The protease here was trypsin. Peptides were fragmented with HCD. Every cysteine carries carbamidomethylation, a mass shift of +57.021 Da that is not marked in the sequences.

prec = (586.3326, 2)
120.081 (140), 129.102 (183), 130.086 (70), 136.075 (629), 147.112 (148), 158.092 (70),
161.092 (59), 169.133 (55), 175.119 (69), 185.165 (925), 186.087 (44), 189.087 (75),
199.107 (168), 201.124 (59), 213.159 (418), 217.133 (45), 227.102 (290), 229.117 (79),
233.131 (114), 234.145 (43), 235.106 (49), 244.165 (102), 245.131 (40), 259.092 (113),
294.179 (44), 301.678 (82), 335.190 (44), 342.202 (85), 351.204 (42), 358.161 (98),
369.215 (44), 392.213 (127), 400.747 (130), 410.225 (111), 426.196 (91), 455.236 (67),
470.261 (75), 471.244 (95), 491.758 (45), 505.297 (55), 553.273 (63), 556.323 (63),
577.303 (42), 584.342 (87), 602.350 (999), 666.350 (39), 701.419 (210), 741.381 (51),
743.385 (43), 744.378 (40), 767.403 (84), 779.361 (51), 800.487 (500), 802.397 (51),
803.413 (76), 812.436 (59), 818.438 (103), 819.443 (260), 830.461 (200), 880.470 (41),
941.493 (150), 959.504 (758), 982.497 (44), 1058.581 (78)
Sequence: LVEEVPLGTSK (prob. 99%)
Mass error: +0.9 ppm; Matched intensity: 57%; Cleavages seen: 10 of 10; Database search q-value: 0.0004; Taxon: Stylophora pistillata; Measured neutral mass: 1170.651 Da; Specificity: one end was not made by the enzyme; Residues whose order the peaks leave open: none
Peak labels: y(1) +K 147.112 | y(2) +S 234.145 | y(3) +T 335.190 | y(4) +G 392.213 | y(5) +L 505.297 | y(6) +P 602.350 | y(6)^2 301.678 | y(7) +V 701.419 | y(8) +E 830.461 | y(9) +E 959.504 | y(10) +V 1058.581 | b(2) +LV 213.159 | b(3) +E 342.202 | b(4) +E 471.244 | y(1)-18 129.102 | y(1)-17 130.086 | y(6)-18 584.342 | y(9)-18 941.493 | a(2) 185.165 | internal TS-28 161.092 | internal TS 189.087 | internal VE-28 201.124 | internal VE 229.117 | internal EE 259.092 | internal VEE 358.161 | internal PLGT 369.215